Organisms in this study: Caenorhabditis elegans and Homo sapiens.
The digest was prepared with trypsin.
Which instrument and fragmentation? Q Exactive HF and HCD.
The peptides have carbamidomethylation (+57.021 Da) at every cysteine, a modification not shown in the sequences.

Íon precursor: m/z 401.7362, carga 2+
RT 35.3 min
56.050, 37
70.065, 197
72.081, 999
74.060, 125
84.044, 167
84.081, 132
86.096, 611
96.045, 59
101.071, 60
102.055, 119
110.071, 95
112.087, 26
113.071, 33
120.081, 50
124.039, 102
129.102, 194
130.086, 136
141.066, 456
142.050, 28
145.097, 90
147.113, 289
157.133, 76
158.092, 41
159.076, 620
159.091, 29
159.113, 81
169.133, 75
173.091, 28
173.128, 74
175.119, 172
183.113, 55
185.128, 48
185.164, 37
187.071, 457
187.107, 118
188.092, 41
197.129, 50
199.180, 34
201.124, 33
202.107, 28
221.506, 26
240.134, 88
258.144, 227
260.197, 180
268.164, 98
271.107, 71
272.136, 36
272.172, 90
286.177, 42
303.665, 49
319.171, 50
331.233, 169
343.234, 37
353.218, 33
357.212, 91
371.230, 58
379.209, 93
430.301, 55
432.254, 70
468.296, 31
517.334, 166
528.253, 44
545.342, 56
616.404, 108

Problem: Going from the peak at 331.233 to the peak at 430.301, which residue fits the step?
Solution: The interval measures 99.068 and matches valine (V), residue mass 99.068.

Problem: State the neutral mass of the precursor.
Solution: (m/z − 1.00728) × 2 = 801.458 Da.

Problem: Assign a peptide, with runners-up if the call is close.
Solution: {"GEVSVALK": 0.99}

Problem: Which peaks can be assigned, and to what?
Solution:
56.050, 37 [?]
70.065, 197 [?]
72.081, 999 [immonium V]
74.060, 125 [?]
84.044, 167 [immonium E-H2O]
84.081, 132 [immonium K-NH3]
86.096, 611 [immonium L/I]
96.045, 59 [?]
101.071, 60 [?]
102.055, 119 [immonium E]
110.071, 95 [?]
112.087, 26 [?]
113.071, 33 [?]
120.081, 50 [?]
124.039, 102 [?]
129.102, 194 [y1-H2O]
130.086, 136 [y1-NH3]
141.066, 456 [?]
142.050, 28 [?]
145.097, 90 [?]
147.113, 289 [y1]
157.133, 76 [internal-AL-CO]
158.092, 41 [?]
159.076, 620 [a2]
159.091, 29 [?]
159.113, 81 [internal-VS-CO]
169.133, 75 [?]
173.091, 28 [?]
173.128, 74 [?]
175.119, 172 [?]
183.113, 55 [?]
185.128, 48 [internal-AL]
185.164, 37 [?]
187.071, 457 [b2]
187.107, 118 [internal-VS]
188.092, 41 [?]
197.129, 50 [?]
199.180, 34 [?]
201.124, 33 [?]
202.107, 28 [?]
221.506, 26 [?]
240.134, 88 [?]
258.144, 227 [a3]
260.197, 180 [y2]
268.164, 98 [internal-VSV-H2O]
271.107, 71 [?]
272.136, 36 [?]
272.172, 90 [?]
286.177, 42 [internal-VSV]
303.665, 49 [?]
319.171, 50 [?]
331.233, 169 [y3]
343.234, 37 [?]
353.218, 33 [?]
357.212, 91 [internal-VSVA]
371.230, 58 [internal-SVAL]
379.209, 93 [?]
430.301, 55 [y4]
432.254, 70 [?]
468.296, 31 [?]
517.334, 166 [y5]
528.253, 44 [?]
545.342, 56 [?]
616.404, 108 [y6]

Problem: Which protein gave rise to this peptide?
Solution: Enhancer of mRNA-decapping protein 4 (EDC4, Q6P2E9, Homo sapiens), residues 1225 to 1232.

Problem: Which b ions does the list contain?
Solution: b2.